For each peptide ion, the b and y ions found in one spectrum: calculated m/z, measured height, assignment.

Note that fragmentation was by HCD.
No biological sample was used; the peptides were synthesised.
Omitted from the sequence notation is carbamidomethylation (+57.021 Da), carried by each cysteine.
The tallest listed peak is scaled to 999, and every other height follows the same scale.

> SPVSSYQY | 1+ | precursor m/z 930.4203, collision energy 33
182.08 40 y1
185.09 500 b2
284.16 999 b3
310.14 330 y2
371.19 599 b4
458.22 280 b5
473.20 60 y3
621.29 150 b6
749.35 170 b7
843.39 60 y7

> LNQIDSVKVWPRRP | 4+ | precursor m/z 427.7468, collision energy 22
228.13 133 b2
356.19 40 b3
375.56 93 y9+++
405.74 27 y6++
413.90 120 y10+++
451.60 213 y11+++
469.79 40 y7++
494.28 466 y12+++
519.32 13 y8++
532.30 999 y13+++
562.84 40 y9++
620.35 186 y10++
676.89 200 y11++

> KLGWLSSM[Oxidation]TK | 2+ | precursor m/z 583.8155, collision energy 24
147.11 50 y1
242.19 220 b2
248.16 60 y2
299.21 40 b3
482.23 50 y4
485.29 120 b4
510.76 20 b9++
519.77 30 y9++
569.26 280 y5
598.37 150 b5
682.34 360 y6
685.40 50 b6
772.44 30 b7
868.42 110 y7
919.47 50 b8
925.44 999 y8
1020.52 80 b9
1038.53 669 y9

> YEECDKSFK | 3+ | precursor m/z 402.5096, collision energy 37
147.11 999 y1
293.11 71 b2
294.18 500 y2
381.21 856 y3
392.69 214 y6++
509.31 357 y4
624.34 285 y5
784.37 285 y6

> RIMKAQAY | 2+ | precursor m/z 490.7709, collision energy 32
182.08 539 y1
253.12 320 y2
265.17 20 b4++
270.19 90 b2
300.69 170 b5++
364.72 200 b6++
381.18 30 y3
400.23 310 b7++
401.23 999 b3
529.33 420 b4
580.31 40 y5
600.36 470 b5
728.42 430 b6
799.46 70 b7

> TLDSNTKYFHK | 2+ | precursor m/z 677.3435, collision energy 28
147.11 607 y1
215.14 526 b2
284.17 364 y2
330.17 283 b3
512.76 472 y8++
570.28 999 y9++
594.30 419 y4
604.29 230 b10++
626.82 459 y10++
823.45 243 y6
937.49 175 y7
1024.52 486 y8
1070.52 364 b9
1139.55 985 y9

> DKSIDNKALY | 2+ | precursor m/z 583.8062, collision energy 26
182.08 380 y1
244.13 571 b2
295.17 380 y2
331.16 190 b3
436.73 238 b8++
444.25 143 b4
493.27 999 b9++
494.30 48 y4
526.29 380 y9++
559.27 285 b5
608.34 285 y5
723.37 380 y6
801.41 190 b7
836.45 333 y7
872.45 428 b8
923.48 999 y8
985.53 285 b9

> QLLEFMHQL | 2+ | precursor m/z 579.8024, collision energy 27
132.10 176 y1
242.15 458 b2
260.16 94 y2
355.23 106 b3
397.22 376 y3
459.23 200 y7++
514.26 141 b8++
528.26 353 y4
675.33 740 y5
804.37 764 y6
917.45 999 y7

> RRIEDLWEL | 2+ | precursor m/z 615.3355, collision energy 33
132.10 50 y1
261.14 30 y2
278.17 100 b4++
313.21 20 b2
335.69 999 b5++
392.23 160 b6++
426.29 20 b3
447.22 30 y3
485.27 260 b7++
549.79 599 b8++
555.34 50 b4
560.31 20 y4
670.36 160 b5
783.45 70 b6
969.53 30 b7
1073.56 20 y8

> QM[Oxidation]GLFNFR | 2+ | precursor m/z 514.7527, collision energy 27
175.12 70 y1
276.10 90 b2
322.19 150 y2
436.23 380 y3
446.21 10 b4
450.72 40 y7++
583.30 999 y4
696.38 80 y5
753.40 819 y6
900.44 50 y7

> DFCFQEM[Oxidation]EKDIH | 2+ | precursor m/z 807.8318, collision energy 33
156.08 999 y1
263.10 170 b2
269.16 350 y2
384.19 100 y3
423.13 370 b3
512.28 100 y4
523.23 20 y8++
570.20 30 b4
596.77 40 y9++
641.33 60 y5
676.78 80 y10++
750.32 20 y11++
788.36 60 y6
827.30 30 b6
917.40 70 y7
1045.46 40 y8
1192.53 50 y9
1346.50 40 b10
1352.56 10 y10

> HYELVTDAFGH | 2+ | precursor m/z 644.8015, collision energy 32
156.08 999 y1
213.10 739 y2
301.13 230 b2
360.17 350 y3
430.17 70 b3
431.20 290 y4
543.26 90 b4
546.23 240 y5
642.32 80 b5
647.28 70 y6
743.37 70 b6
746.35 50 y7
858.40 140 b7
929.44 120 b8
988.47 60 y9
1076.50 40 b9
1133.53 80 b10
1151.54 40 y10

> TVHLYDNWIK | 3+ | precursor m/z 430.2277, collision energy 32
147.11 859 y1
201.12 140 b2
223.64 10 y3++
260.20 569 y2
338.18 999 b3
446.28 300 y3
451.27 320 b4
544.78 180 y8++
560.32 230 y4
594.31 40 y9++
614.33 90 b5
675.35 230 y5
729.36 110 b6
838.41 190 y6
843.40 80 b7
951.49 190 y7
1029.48 20 b8

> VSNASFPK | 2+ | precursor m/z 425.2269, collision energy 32
147.11 90 y1
187.11 150 b2
244.17 999 y2
301.15 20 b3
391.23 190 y3
478.27 140 y4
549.30 150 y5
663.35 270 y6
750.38 599 y7